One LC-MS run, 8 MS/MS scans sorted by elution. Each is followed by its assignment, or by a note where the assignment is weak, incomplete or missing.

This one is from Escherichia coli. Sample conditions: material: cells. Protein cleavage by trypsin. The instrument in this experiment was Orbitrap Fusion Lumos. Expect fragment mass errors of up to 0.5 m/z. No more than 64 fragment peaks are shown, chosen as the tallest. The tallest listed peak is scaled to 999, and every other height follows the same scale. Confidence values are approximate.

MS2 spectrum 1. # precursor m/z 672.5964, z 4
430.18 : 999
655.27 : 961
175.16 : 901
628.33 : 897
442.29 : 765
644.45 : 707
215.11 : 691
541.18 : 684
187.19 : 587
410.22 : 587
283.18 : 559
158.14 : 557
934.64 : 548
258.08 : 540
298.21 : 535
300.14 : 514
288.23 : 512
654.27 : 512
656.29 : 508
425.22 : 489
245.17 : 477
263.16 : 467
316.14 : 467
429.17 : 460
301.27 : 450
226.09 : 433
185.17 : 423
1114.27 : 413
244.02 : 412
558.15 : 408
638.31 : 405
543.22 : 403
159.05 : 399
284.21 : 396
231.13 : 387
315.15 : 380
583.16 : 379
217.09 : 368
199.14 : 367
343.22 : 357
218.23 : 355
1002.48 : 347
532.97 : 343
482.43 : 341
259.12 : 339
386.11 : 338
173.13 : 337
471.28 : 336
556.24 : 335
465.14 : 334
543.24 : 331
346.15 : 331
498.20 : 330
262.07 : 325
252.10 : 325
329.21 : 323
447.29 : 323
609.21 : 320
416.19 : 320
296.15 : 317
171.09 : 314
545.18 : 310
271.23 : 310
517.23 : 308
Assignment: DGAQKEADKLGYNLVVLDSQNNPAK, probability 0.90
PTMs: none
Error: +0.1 ppm
Matched intensity: 7%
Protein's organism: Escherichia coli
Assigned peaks:
430.18 : 999 ?
655.27 : 961 ?
175.16 : 901 ?
628.33 : 897 ?
442.29 : 765 ?
644.45 : 707 ?
215.11 : 691 ?
541.18 : 684 ?
187.19 : 587 ?
410.22 : 587 ?
283.18 : 559 ?
158.14 : 557 ?
934.64 : 548 ?
258.08 : 540 ?
298.21 : 535 ?
300.14 : 514 ?
288.23 : 512 ?
654.27 : 512 ?
656.29 : 508 ?
425.22 : 489 ?
245.17 : 477 ?
263.16 : 467 ?
316.14 : 467 ?
429.17 : 460 y4+
301.27 : 450 ?
226.09 : 433 ?
185.17 : 423 ?
1114.27 : 413 ?
244.02 : 412 b3+
558.15 : 408 ?
638.31 : 405 ?
543.22 : 403 y5+
159.05 : 399 ?
284.21 : 396 ?
231.13 : 387 ?
315.15 : 380 y3+
583.16 : 379 ?
217.09 : 368 ?
199.14 : 367 ?
343.22 : 357 ?
218.23 : 355 ?
1002.48 : 347 ?
532.97 : 343 ?
482.43 : 341 ?
259.12 : 339 ?
386.11 : 338 ?
173.13 : 337 b2+
471.28 : 336 ?
556.24 : 335 ?
465.14 : 334 ?
543.24 : 331 ?
346.15 : 331 ?
498.20 : 330 ?
262.07 : 325 ?
252.10 : 325 ?
329.21 : 323 ?
447.29 : 323 ?
609.21 : 320 ?
416.19 : 320 ?
296.15 : 317 ?
171.09 : 314 ?
545.18 : 310 ?
271.23 : 310 ?
517.23 : 308 ?

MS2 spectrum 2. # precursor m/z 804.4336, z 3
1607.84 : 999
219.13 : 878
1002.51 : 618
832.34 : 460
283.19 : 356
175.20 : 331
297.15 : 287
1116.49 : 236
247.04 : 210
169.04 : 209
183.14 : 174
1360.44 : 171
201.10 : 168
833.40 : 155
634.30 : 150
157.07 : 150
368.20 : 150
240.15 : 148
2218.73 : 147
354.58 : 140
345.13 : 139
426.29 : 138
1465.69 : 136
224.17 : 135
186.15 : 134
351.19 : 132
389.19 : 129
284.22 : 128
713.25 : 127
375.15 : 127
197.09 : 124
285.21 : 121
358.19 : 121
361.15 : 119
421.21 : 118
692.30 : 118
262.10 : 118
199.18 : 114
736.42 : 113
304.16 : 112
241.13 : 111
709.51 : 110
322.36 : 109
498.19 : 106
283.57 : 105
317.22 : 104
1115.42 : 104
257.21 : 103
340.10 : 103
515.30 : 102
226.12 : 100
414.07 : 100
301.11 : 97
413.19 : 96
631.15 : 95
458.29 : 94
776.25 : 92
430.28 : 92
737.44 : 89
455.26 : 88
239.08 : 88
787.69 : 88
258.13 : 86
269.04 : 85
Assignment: M(ox)VGGVTPGKGGTTHLGLPVFNTVR, probability 0.90
PTMs: oxidation on M1
Error: -0.1 ppm
Matched intensity: 33%
Protein's organism: Escherichia coli
Assigned peaks:
1607.84 : 999 ?
219.13 : 878 a2+
1002.51 : 618 y9+
832.34 : 460 y7+
283.19 : 356 ?
175.20 : 331 y1+
297.15 : 287 ?
1116.49 : 236 ?
247.04 : 210 b2+
169.04 : 209 ?
183.14 : 174 ?
1360.44 : 171 ?
201.10 : 168 ?
833.40 : 155 y7+ M+1
634.30 : 150 ?
157.07 : 150 y1-H2O+
368.20 : 150 y6++
240.15 : 148 ?
2218.73 : 147 ?
354.58 : 140 ?
345.13 : 139 ?
426.29 : 138 ?
1465.69 : 136 ?
224.17 : 135 ?
186.15 : 134 ?
351.19 : 132 ?
389.19 : 129 ?
284.22 : 128 ?
713.25 : 127 ?
375.15 : 127 y3+
197.09 : 124 ?
285.21 : 121 ?
358.19 : 121 y3-NH3+ or b8++
361.15 : 119 b4+
421.21 : 118 ?
692.30 : 118 ?
262.10 : 118 ?
199.18 : 114 ?
736.42 : 113 ?
304.16 : 112 b3+
241.13 : 111 ?
709.51 : 110 ?
322.36 : 109 ?
498.19 : 106 ?
283.57 : 105 ?
317.22 : 104 ?
1115.42 : 104 y10+
257.21 : 103 y2-NH3+
340.10 : 103 ?
515.30 : 102 ?
226.12 : 100 ?
414.07 : 100 ?
301.11 : 97 ?
413.19 : 96 ?
631.15 : 95 ?
458.29 : 94 ?
776.25 : 92 ?
430.28 : 92 ?
737.44 : 89 ?
455.26 : 88 ?
239.08 : 88 ?
787.69 : 88 ?
258.13 : 86 ?
269.04 : 85 ?

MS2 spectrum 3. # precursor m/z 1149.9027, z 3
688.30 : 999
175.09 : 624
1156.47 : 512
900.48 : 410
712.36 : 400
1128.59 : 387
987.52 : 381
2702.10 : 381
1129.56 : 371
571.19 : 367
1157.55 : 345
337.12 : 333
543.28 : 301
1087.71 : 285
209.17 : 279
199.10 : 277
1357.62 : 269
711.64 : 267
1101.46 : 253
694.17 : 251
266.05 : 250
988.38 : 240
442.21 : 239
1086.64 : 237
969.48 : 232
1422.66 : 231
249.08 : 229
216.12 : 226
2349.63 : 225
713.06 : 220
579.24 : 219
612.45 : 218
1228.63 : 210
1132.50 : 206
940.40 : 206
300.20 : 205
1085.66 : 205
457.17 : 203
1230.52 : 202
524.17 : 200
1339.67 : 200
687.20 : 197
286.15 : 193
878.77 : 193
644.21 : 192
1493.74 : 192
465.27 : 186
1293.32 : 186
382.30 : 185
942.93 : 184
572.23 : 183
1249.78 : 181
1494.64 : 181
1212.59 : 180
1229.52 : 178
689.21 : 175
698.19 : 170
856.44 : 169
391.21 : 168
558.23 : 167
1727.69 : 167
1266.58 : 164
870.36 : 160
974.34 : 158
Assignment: RLSLTPMGTQAHEWFQAHQQISPDLANSQR, probability 0.90
PTMs: none
Error: -1.1 ppm
Matched intensity: 52%
Protein's organism: Escherichia coli
Assigned peaks:
688.30 : 999 y6+
175.09 : 624 y1+
1156.47 : 512 b11+
900.48 : 410 y8+
712.36 : 400 b13++
1128.59 : 387 a11+
987.52 : 381 y9+
2702.10 : 381 ?
1129.56 : 371 ?
571.19 : 367 b5+
1157.55 : 345 b11+ M+1
337.12 : 333 ?
543.28 : 301 b10++
1087.71 : 285 ?
209.17 : 279 ?
199.10 : 277 ?
1357.62 : 269 ?
711.64 : 267 ?
1101.46 : 253 b19-H2O++
694.17 : 251 ?
266.05 : 250 ?
988.38 : 240 y9+ M+1
442.21 : 239 ?
1086.64 : 237 ?
969.48 : 232 ?
1422.66 : 231 b13+
249.08 : 229 ?
216.12 : 226 ?
2349.63 : 225 ?
713.06 : 220 ?
579.24 : 219 b11++
612.45 : 218 ?
1228.63 : 210 y11+
1132.50 : 206 ?
940.40 : 206 b9-NH3+
300.20 : 205 ?
1085.66 : 205 b10+
457.17 : 203 ?
1230.52 : 202 ?
524.17 : 200 ?
1339.67 : 200 y12-NH3+
687.20 : 197 ?
286.15 : 193 b5++ or y2-NH3+
878.77 : 193 b15++
644.21 : 192 ?
1493.74 : 192 y13+
465.27 : 186 ?
1293.32 : 186 ?
382.30 : 185 ?
942.93 : 184 b16++
572.23 : 183 b5+ M+1
1249.78 : 181 ?
1494.64 : 181 y13+ M+1
1212.59 : 180 ?
1229.52 : 178 y11+ M+1
689.21 : 175 y6+ M+1
698.19 : 170 b18+++
856.44 : 169 b8+
391.21 : 168 ?
558.23 : 167 y5-NH3+
1727.69 : 167 ?
1266.58 : 164 ?
870.36 : 160 ?
974.34 : 158 ?

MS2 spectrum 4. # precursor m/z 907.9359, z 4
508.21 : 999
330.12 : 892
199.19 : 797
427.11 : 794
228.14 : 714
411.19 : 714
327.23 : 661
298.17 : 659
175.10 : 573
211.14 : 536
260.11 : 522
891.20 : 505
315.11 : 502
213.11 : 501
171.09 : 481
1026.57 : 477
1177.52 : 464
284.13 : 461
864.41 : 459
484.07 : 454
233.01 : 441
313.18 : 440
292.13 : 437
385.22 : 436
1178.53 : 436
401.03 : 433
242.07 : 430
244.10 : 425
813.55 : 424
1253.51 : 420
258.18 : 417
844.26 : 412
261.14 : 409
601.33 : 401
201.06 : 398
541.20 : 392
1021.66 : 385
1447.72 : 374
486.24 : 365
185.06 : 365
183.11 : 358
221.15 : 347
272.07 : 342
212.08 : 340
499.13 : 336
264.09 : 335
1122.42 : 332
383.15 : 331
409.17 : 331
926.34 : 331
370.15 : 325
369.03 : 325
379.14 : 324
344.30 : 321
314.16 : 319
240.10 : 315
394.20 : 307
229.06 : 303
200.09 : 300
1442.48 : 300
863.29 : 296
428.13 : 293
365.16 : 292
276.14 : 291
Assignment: NNRYPGC(cam)LFIAAC(cam)TFYPDPGHPIHQLADQQK, probability 0.60; alternatively something unlisted, probability 0.40
Assigned peaks:
508.21 : 999 ?
330.12 : 892 ?
199.19 : 797 ?
427.11 : 794 ?
228.14 : 714 ?
411.19 : 714 ?
327.23 : 661 ?
298.17 : 659 ?
175.10 : 573 ?
211.14 : 536 ?
260.11 : 522 ?
891.20 : 505 ?
315.11 : 502 ?
213.11 : 501 ?
171.09 : 481 ?
1026.57 : 477 ?
1177.52 : 464 y10+
284.13 : 461 ?
864.41 : 459 ?
484.07 : 454 ?
233.01 : 441 ?
313.18 : 440 ?
292.13 : 437 ?
385.22 : 436 b3+
1178.53 : 436 y10+ M+1
401.03 : 433 ?
242.07 : 430 ?
244.10 : 425 ?
813.55 : 424 ?
1253.51 : 420 ?
258.18 : 417 ?
844.26 : 412 ?
261.14 : 409 ?
601.33 : 401 ?
201.06 : 398 a2+
541.20 : 392 ?
1021.66 : 385 ?
1447.72 : 374 ?
486.24 : 365 ?
185.06 : 365 ?
183.11 : 358 ?
221.15 : 347 ?
272.07 : 342 ?
212.08 : 340 ?
499.13 : 336 ?
264.09 : 335 ?
1122.42 : 332 b9+
383.15 : 331 ?
409.17 : 331 ?
926.34 : 331 ?
370.15 : 325 ?
369.03 : 325 ?
379.14 : 324 ?
344.30 : 321 ?
314.16 : 319 ?
240.10 : 315 ?
394.20 : 307 ?
229.06 : 303 ?
200.09 : 300 ?
1442.48 : 300 ?
863.29 : 296 ?
428.13 : 293 ?
365.16 : 292 ?
276.14 : 291 ?

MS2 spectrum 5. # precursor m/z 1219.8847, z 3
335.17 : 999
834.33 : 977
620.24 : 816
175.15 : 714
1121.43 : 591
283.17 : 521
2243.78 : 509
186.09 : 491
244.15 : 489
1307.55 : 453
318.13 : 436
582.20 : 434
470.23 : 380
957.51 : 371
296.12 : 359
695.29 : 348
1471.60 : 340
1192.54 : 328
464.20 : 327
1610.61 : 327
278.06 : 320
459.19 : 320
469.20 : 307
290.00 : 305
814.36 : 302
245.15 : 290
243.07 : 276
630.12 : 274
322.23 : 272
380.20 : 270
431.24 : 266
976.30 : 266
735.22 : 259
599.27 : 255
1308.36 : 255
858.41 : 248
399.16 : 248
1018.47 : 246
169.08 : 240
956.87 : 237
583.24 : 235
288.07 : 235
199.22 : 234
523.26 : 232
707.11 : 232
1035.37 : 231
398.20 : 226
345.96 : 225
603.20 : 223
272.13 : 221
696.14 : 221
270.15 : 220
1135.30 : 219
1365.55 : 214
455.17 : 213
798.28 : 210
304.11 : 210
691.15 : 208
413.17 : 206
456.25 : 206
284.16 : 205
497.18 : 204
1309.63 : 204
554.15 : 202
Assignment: AFC(cam)EPGKDAILYC(cam)PPTYGM(ox)YSVSAETIGVEC(cam)R, probability 0.90
PTMs: carbamidomethylation on C3, carbamidomethylation on C13, oxidation on M19 and carbamidomethylation on C31
Error: +0.7 ppm
Matched intensity: 31%
Protein's organism: Escherichia coli
Assigned peaks:
335.17 : 999 y2+
834.33 : 977 y7+
620.24 : 816 y5+
175.15 : 714 y1+
1121.43 : 591 y10+
283.17 : 521 ?
2243.78 : 509 ?
186.09 : 491 ?
244.15 : 489 ?
1307.55 : 453 y12+
318.13 : 436 y2-NH3+
582.20 : 434 ?
470.23 : 380 ?
957.51 : 371 ?
296.12 : 359 ?
695.29 : 348 ?
1471.60 : 340 ?
1192.54 : 328 ?
464.20 : 327 y3+
1610.61 : 327 ?
278.06 : 320 ?
459.19 : 320 ?
469.20 : 307 ?
290.00 : 305 ?
814.36 : 302 ?
245.15 : 290 ?
243.07 : 276 ?
630.12 : 274 ?
322.23 : 272 ?
380.20 : 270 ?
431.24 : 266 ?
976.30 : 266 b9+
735.22 : 259 ?
599.27 : 255 ?
1308.36 : 255 y12+ M+1
858.41 : 248 ?
399.16 : 248 ?
1018.47 : 246 y18++
169.08 : 240 ?
956.87 : 237 ?
583.24 : 235 ?
288.07 : 235 ?
199.22 : 234 ?
523.26 : 232 ?
707.11 : 232 ?
1035.37 : 231 ?
398.20 : 226 ?
345.96 : 225 ?
603.20 : 223 y5-NH3+
272.13 : 221 ?
696.14 : 221 ?
270.15 : 220 ?
1135.30 : 219 ?
1365.55 : 214 b12+
455.17 : 213 ?
798.28 : 210 ?
304.11 : 210 ?
691.15 : 208 ?
413.17 : 206 ?
456.25 : 206 ?
284.16 : 205 ?
497.18 : 204 ?
1309.63 : 204 ?
554.15 : 202 ?

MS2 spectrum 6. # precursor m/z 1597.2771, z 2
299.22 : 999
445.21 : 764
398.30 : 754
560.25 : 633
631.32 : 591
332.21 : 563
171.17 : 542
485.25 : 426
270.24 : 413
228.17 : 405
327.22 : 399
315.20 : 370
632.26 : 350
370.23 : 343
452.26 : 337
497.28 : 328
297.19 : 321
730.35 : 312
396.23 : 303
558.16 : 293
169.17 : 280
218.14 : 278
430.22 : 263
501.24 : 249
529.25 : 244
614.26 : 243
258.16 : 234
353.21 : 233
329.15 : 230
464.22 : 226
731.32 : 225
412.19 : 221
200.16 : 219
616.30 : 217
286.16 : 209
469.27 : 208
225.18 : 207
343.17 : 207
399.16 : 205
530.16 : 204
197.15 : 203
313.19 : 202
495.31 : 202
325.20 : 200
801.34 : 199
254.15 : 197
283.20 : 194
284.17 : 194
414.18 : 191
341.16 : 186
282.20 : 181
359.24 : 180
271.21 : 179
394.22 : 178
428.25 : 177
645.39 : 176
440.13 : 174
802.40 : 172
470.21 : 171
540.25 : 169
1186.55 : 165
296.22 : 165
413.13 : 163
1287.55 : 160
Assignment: VAVVGAMSGPVAQYGDQEFTGAEQAVADINAK, probability 0.90
PTMs: none
Error: -0.0 ppm
Matched intensity: 37%
Assigned peaks:
299.22 : 999 ?
445.21 : 764 y4+
398.30 : 754 a5+
560.25 : 633 y5+
631.32 : 591 y6+
332.21 : 563 y3+
171.17 : 542 b2+
485.25 : 426 ?
270.24 : 413 b3+
228.17 : 405 ?
327.22 : 399 ?
315.20 : 370 ?
632.26 : 350 ?
370.23 : 343 ?
452.26 : 337 ?
497.28 : 328 b6+
297.19 : 321 ?
730.35 : 312 y7+
396.23 : 303 ?
558.16 : 293 ?
169.17 : 280 ?
218.14 : 278 y2+
430.22 : 263 ?
501.24 : 249 ?
529.25 : 244 ?
614.26 : 243 y6-NH3+
258.16 : 234 ?
353.21 : 233 ?
329.15 : 230 ?
464.22 : 226 ?
731.32 : 225 ?
412.19 : 221 ?
200.16 : 219 y2-H2O+
616.30 : 217 ?
286.16 : 209 ?
469.27 : 208 a6+
225.18 : 207 ?
343.17 : 207 ?
399.16 : 205 ?
530.16 : 204 ?
197.15 : 203 ?
313.19 : 202 ?
495.31 : 202 ?
325.20 : 200 ?
801.34 : 199 y8+
254.15 : 197 ?
283.20 : 194 ?
284.17 : 194 ?
414.18 : 191 ?
341.16 : 186 a4+
282.20 : 181 ?
359.24 : 180 ?
271.21 : 179 ?
394.22 : 178 ?
428.25 : 177 y4-NH3+
645.39 : 176 ?
440.13 : 174 ?
802.40 : 172 ?
470.21 : 171 ?
540.25 : 169 ?
1186.55 : 165 y12+
296.22 : 165 ?
413.13 : 163 ?
1287.55 : 160 y13+

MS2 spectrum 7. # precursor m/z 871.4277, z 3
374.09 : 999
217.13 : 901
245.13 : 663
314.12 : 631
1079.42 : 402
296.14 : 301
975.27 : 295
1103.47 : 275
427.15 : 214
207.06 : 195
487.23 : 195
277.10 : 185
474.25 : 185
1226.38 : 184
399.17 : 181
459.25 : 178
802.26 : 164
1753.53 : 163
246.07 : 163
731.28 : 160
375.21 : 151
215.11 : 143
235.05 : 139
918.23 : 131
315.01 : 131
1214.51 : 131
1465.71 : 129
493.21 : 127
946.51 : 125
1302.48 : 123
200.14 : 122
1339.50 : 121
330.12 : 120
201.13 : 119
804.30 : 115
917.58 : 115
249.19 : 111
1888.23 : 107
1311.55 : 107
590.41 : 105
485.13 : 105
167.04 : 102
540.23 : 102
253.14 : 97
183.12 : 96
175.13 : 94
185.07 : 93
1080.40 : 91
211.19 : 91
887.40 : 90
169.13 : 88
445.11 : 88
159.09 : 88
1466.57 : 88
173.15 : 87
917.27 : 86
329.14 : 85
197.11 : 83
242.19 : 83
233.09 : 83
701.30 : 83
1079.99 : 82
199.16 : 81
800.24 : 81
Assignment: YAPFEIPSEIYAQWDAKEAGQAK, probability 0.90
PTMs: none
Error: +0.7 ppm
Matched intensity: 35%
Protein's organism: Escherichia coli
Assigned peaks:
374.09 : 999 ?
217.13 : 901 b2-H2O+
245.13 : 663 ?
314.12 : 631 b3-H2O+
1079.42 : 402 ?
296.14 : 301 ?
975.27 : 295 ?
1103.47 : 275 y10+
427.15 : 214 ?
207.06 : 195 a2+
487.23 : 195 ?
277.10 : 185 ?
474.25 : 185 y5+
1226.38 : 184 ?
399.17 : 181 ?
459.25 : 178 y9++
802.26 : 164 y8+
1753.53 : 163 ?
246.07 : 163 ?
731.28 : 160 y7+
375.21 : 151 ?
215.11 : 143 ?
235.05 : 139 b2+
918.23 : 131 ?
315.01 : 131 ?
1214.51 : 131 y11-NH3+
1465.71 : 129 y13+
493.21 : 127 ?
946.51 : 125 y17++
1302.48 : 123 y12+
200.14 : 122 y2-H2O+
1339.50 : 121 ?
330.12 : 120 ?
201.13 : 119 ?
804.30 : 115 ?
917.58 : 115 ?
249.19 : 111 ?
1888.23 : 107 ?
1311.55 : 107 ?
590.41 : 105 ?
485.13 : 105 ?
167.04 : 102 ?
540.23 : 102 ?
253.14 : 97 ?
183.12 : 96 ?
175.13 : 94 ?
185.07 : 93 ?
1080.40 : 91 ?
211.19 : 91 ?
887.40 : 90 b8-H2O+
169.13 : 88 ?
445.11 : 88 ?
159.09 : 88 imm. W
1466.57 : 88 y13+ M+1
173.15 : 87 ?
917.27 : 86 y9+
329.14 : 85 y3-NH3+
197.11 : 83 ?
242.19 : 83 ?
233.09 : 83 ?
701.30 : 83 ?
1079.99 : 82 ?
199.16 : 81 ?
800.24 : 81 b7-H2O+

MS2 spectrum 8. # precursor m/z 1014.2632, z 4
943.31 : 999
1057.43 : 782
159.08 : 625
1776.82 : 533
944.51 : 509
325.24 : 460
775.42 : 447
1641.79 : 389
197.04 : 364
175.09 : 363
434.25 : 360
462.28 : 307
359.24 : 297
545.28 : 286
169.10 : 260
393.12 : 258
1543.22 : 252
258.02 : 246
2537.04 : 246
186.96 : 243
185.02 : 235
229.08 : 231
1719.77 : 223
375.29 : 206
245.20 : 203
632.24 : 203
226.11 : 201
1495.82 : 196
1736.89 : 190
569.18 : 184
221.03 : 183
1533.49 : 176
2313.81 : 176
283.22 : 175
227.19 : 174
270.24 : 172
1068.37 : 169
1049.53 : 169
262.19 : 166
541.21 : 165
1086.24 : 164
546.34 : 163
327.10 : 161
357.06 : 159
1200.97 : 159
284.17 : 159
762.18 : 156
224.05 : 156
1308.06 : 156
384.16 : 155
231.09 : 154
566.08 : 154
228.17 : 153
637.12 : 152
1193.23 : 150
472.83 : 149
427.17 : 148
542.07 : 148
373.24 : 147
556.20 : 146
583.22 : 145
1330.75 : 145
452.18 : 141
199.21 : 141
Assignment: SVPVQHPMYIDGQFVTWRGDAWIDVVNPATEAVISR, probability 0.90
PTMs: none
Error: +0.7 ppm
Matched intensity: 36%
Protein's organism: Escherichia coli
Assigned peaks:
943.31 : 999 y9+
1057.43 : 782 y10+
159.08 : 625 imm. W
1776.82 : 533 ?
944.51 : 509 y9+ M+1
325.24 : 460 ?
775.42 : 447 y7+
1641.79 : 389 ?
197.04 : 364 ?
175.09 : 363 y1+
434.25 : 360 ?
462.28 : 307 ?
359.24 : 297 ?
545.28 : 286 y5+
169.10 : 260 b2-H2O+
393.12 : 258 ?
1543.22 : 252 ?
258.02 : 246 ?
2537.04 : 246 ?
186.96 : 243 b2+
185.02 : 235 ?
229.08 : 231 ?
1719.77 : 223 ?
375.29 : 206 y3+
245.20 : 203 y2-NH3+
632.24 : 203 ?
226.11 : 201 ?
1495.82 : 196 ?
1736.89 : 190 ?
569.18 : 184 ?
221.03 : 183 ?
1533.49 : 176 ?
2313.81 : 176 b20+
283.22 : 175 ?
227.19 : 174 ?
270.24 : 172 ?
1068.37 : 169 ?
1049.53 : 169 ?
262.19 : 166 y2+
541.21 : 165 ?
1086.24 : 164 ?
546.34 : 163 ?
327.10 : 161 ?
357.06 : 159 y3-H2O+
1200.97 : 159 ?
284.17 : 159 ?
762.18 : 156 ?
224.05 : 156 ?
1308.06 : 156 ?
384.16 : 155 ?
231.09 : 154 ?
566.08 : 154 ?
228.17 : 153 ?
637.12 : 152 ?
1193.23 : 150 b21++
472.83 : 149 ?
427.17 : 148 ?
542.07 : 148 ?
373.24 : 147 b7++
556.20 : 146 ?
583.22 : 145 ?
1330.75 : 145 ?
452.18 : 141 ?
199.21 : 141 ?